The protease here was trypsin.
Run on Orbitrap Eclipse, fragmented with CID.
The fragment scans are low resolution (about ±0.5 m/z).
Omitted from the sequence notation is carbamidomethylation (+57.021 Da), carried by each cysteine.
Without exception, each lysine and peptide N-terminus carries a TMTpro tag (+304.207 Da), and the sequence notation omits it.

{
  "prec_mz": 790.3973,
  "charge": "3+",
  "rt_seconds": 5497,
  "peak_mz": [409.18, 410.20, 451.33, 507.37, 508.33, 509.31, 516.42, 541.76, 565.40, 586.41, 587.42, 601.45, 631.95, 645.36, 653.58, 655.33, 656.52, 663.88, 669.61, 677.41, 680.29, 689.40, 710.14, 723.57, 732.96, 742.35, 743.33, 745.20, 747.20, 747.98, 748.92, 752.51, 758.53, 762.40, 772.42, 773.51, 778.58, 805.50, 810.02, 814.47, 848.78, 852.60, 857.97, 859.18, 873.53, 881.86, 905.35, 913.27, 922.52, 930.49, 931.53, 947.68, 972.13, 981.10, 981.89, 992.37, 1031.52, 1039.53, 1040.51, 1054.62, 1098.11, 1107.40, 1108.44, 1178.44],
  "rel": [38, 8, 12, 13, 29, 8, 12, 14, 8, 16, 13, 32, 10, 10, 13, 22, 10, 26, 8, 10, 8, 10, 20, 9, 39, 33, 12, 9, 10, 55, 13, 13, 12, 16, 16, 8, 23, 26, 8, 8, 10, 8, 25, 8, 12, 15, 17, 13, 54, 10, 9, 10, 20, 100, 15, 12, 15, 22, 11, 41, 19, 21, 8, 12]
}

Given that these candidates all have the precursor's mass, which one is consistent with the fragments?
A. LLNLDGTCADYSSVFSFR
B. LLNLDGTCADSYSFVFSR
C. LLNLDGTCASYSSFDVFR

Option B, LLNLDGTCADSYSFVFSR.

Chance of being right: 99%
Annotated peaks: y3 at 409.18, y4 at 508.33, y5 at 655.33, y6 at 742.35, y7 at 905.35, y8 at 992.37, y9 at 1107.40, y10 at 1178.44, b3 at 645.36, b4 at 758.53, b5 at 873.53, b6 at 930.49, b7 at 1031.52, b9^2 at 631.95, b10^2 at 689.40, b11^2 at 732.96, b12^2 at 814.47, b13^2 at 857.97, b15^2 at 981.10, b16^2 at 1054.62, b17^2 at 1098.11, b10-H2O^2 at 680.29, b12-H2O^2 at 805.50, b14-H2O^2 at 922.52, b15-H2O^2 at 972.13, y3 13C at 410.20, y4 13C at 509.31, y5 13C at 656.52, y6 13C at 743.33, y9 13C at 1108.44